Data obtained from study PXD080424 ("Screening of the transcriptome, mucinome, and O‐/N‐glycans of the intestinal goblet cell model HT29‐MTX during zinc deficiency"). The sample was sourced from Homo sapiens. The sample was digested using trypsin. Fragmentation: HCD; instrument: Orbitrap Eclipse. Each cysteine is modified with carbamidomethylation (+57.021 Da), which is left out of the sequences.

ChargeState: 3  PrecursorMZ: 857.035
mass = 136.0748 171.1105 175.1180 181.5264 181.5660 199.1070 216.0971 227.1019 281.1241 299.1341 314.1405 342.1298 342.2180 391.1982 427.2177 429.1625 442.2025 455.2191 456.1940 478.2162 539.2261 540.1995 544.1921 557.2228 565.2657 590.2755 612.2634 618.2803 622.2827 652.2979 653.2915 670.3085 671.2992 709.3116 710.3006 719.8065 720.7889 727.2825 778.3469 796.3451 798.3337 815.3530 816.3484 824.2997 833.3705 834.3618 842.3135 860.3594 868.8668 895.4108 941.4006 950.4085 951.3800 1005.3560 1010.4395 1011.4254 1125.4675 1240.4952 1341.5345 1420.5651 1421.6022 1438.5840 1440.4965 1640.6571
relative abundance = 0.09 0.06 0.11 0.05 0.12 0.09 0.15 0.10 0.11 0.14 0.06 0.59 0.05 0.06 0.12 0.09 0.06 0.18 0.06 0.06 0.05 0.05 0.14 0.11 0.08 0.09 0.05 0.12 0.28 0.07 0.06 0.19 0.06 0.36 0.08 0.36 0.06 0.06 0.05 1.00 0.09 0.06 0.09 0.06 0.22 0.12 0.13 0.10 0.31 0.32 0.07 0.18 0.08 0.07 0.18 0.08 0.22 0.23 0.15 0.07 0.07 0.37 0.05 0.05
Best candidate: TNPEDIYPSNPTDDDVSSGSSSER, probability 99%
Backbone bonds with an ion: 17 of 23
Residues whose order the peaks leave open: T1-N2, P3-D5, P8-N10, S22-E23
Peak identities:
* 136.0748 = imm(Y)
* 175.1180 = y1
* 199.1070 = internal-PT
* 216.0971 = b2
* 227.1019 = internal-PE
* 281.1241 = internal-PSN-H2O
* 299.1341 = internal-PSN
* 342.1298 = internal-PED
* 391.1982 = y3
* 429.1625 = internal-PTDD
* 478.2162 = y4
* 540.1995 = b5-NH3
* 544.1921 = internal-PTDDD
* 557.2228 = b5
* 565.2657 = y5
* 612.2634 = internal-PSNPTD
* 618.2803 = internal-PEDIY
* 622.2827 = y6
* 652.2979 = b6-H2O
* 670.3085 = b6
* 709.3116 = y7
* 719.8065 = y14 2+
* 778.3469 = y8-H2O
* 796.3451 = y8
* 815.3530 = b7-H2O
* 816.3484 = b7-NH3
* 833.3705 = b7
* 860.3594 = y17-NH3 2+
* 868.8668 = y17 2+
* 895.4108 = y9
* 941.4006 = y18-H2O 2+
* 950.4085 = y18 2+
* 1010.4395 = y10
* 1125.4675 = y11
* 1240.4952 = y12
* 1341.5345 = y13
* 1420.5651 = y14-H2O
* 1438.5840 = y14